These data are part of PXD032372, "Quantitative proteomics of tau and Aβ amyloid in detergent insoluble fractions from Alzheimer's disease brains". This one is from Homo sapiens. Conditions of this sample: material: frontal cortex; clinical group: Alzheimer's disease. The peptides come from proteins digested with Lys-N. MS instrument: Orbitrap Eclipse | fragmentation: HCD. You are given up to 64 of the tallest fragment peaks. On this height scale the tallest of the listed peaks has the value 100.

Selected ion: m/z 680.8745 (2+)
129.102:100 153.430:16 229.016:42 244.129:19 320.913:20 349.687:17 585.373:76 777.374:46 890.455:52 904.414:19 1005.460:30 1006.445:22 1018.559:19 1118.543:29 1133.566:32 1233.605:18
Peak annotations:
y7+: 777.374
y8+ +L: 890.455
y9+ +K: 1018.559
y10+ +D: 1133.566
First choice: KVDKLDASESLR, fairly confident
Mods: none
Elemental formula: C57H101N17O21
Monoisotopic mass: 1359.7358 Da
Error: -1.0 ppm
Backbone bonds with an ion: 4 of 11
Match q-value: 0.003
Source protein: Clathrin heavy chain 1 (CLTC, Q00610)
Taxon: Homo sapiens
Order not fixed by the main ion series: K1-V2, D6-R12